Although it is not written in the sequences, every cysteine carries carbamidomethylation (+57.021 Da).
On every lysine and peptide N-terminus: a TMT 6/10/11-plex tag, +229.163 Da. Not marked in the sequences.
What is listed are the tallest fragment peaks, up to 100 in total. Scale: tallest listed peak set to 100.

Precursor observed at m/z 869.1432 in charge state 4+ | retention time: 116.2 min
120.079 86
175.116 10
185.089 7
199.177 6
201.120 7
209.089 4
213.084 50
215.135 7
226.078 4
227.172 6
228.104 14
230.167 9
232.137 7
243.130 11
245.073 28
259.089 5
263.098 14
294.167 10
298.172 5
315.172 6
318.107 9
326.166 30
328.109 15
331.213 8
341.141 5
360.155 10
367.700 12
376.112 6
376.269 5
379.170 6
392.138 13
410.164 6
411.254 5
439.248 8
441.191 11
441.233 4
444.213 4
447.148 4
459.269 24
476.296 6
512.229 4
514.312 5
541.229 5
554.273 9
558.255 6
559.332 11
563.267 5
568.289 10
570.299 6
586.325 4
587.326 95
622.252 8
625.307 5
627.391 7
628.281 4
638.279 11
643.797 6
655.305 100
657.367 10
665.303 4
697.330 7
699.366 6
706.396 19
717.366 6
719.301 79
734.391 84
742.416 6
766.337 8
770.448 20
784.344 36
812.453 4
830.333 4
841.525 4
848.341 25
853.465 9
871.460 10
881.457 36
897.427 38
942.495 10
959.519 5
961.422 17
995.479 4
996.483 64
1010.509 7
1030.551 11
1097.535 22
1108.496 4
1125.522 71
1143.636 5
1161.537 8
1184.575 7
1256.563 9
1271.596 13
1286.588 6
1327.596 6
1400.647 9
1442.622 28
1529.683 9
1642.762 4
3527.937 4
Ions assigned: 120.079 = immonium F, 175.116 = y1+, 185.089 = DP-CO internal, 199.177 = LL-CO internal, 201.120 = SL internal, 213.084 = DP internal, 215.135 = LE-CO internal, 227.172 = LL internal, 230.167 = cleaved tag, 232.137 = y2+, 243.130 = LE internal, 245.073 = DE internal, 259.089 = EE internal, 263.098 = FD internal, 315.172 = y3-CH4SO+, 318.107 = MAD internal, 326.166 = PDL internal, 328.109 = DPD internal, 331.213 = b1+, 341.141 = EPN internal, 360.155 = y6++, 376.112 = DEM internal, 379.170 = y3+, 392.138 = FDE internal, 410.164 = FFD internal, 439.248 = PDLL internal, 441.191 = DPDL internal, 444.213 = y4-CH4SO+, 447.148 = DEMA internal, 459.269 = b2+, 558.255 = y5-CH4SO+, 559.332 = a3+, 568.289 = PDLLE internal, 570.299 = b3-NH3+, 587.326 = b3+, 622.252 = y5+, 655.305 = y6-CH4SO+, 697.330 = PDLLEE internal, 706.396 = a4+, 717.366 = b4-NH3+, 719.301 = y6+, 734.391 = b4+, 784.344 = y7-CH4SO+, 830.333 = y7-H2O+, 848.341 = y7+, 853.465 = a5+, 881.457 = b5+, 897.427 = y8-CH4SO+, 961.422 = y8+, 996.483 = b6+, 1010.509 = y9-CH4SO+, 1097.535 = a7+, 1108.496 = b7-NH3+, 1125.522 = b7+, 1161.537 = y10+, 1184.575 = y11-CH4SO+, 1256.563 = b8+, 1271.596 = y12-CH4SO+, 1327.596 = b9+, 1400.647 = y13-CH4SO+, 1442.622 = b10+, 1529.683 = y14-CH4SO+, 1642.762 = y15-CH4SO+
Best match: TQQFFDEMADPDLLEESSSLLEPNEM[+15.9949]GR
Confidence: 99%
Calculated mass: 3472.5853 Da
Bonds covered: 18 of 27
Neutral mass: 3472.544 Da
Order not shown by the fragments: P11-S18, S19-L20, N24-E25

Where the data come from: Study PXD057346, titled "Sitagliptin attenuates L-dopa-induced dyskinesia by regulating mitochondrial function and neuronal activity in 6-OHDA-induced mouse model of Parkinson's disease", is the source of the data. Sample: Mus musculus. Experimental condition: run type: fraction series; material: striatum; mixed conditions: vehicle + L-dopa and sitagliptin + L-dopa; fraction: fraction 05. Digestion enzyme: trypsin. Spectra were acquired by HCD fragmentation; the instrument was Orbitrap Exploris 240.